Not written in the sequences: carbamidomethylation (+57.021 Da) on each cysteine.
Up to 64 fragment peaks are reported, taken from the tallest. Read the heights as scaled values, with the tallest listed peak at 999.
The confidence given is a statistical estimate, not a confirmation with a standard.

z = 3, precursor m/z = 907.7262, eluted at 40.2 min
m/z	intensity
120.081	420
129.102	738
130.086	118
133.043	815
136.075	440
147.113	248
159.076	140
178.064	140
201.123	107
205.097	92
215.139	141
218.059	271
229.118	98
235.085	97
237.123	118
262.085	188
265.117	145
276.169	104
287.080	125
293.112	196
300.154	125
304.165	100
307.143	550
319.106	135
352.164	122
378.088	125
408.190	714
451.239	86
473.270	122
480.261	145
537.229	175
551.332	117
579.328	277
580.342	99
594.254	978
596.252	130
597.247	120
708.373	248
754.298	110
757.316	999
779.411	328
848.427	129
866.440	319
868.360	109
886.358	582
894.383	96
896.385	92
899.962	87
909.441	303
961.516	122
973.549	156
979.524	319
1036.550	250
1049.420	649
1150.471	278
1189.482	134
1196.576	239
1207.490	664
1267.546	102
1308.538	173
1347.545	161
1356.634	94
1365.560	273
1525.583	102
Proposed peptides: {"KFGFVEASLGCCGTGTYEYGETCK": "very high, 99%"}
Modifications: only the fixed ones
Formula: C117H173N29O40S3
Mass error: +0.4 ppm
Explained intensity: 87%
Bonds covered: 21 of 23
Peak identities: 120.08 imm(F), 129.10 y1-H2O, 130.09 y1-NH3, 133.04 imm(C(cam)), 136.08 imm(Y), 147.11 y1, 159.08 AS internal, 201.12 SL internal, 205.10 FG internal, 218.06 GC internal, 229.12 VE internal, 237.12 TY-CO internal, 262.09 TC internal, 265.12 TY internal, 276.17 b2, 293.11 YE internal, 300.15 VEA internal, 304.17 GFV internal, 307.14 y2, 319.11 CGT internal, 352.16 FGF internal, 378.09 GCC internal, 408.19 y3, 480.26 b4, 537.23 y4, 551.33 a5, 579.33 b5, 594.25 y5, 708.37 b6, 754.30 y13-H2O²⁺, 757.32 y6, 779.41 b7, 848.43 b8-H2O, 866.44 b8, 886.36 y7, 961.52 b9-H2O, 979.52 b9, 1036.55 b10, 1049.42 y8, 1150.47 y9, 1189.48 y10-H2O, 1196.58 b11, 1207.49 y10, 1308.54 y11, 1347.55 y12-H2O, 1365.56 y12, 1525.58 y13

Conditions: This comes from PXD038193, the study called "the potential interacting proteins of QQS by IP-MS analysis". This sample is of Arabidopsis thaliana origin. Sample conditions: material: anthers; time: flower stage 12-15; genotype: wild type; extract: anti-FLAG immunoprecipitation. Digestion enzyme: trypsin. Instrument: LTQ; fragmentation: HCD.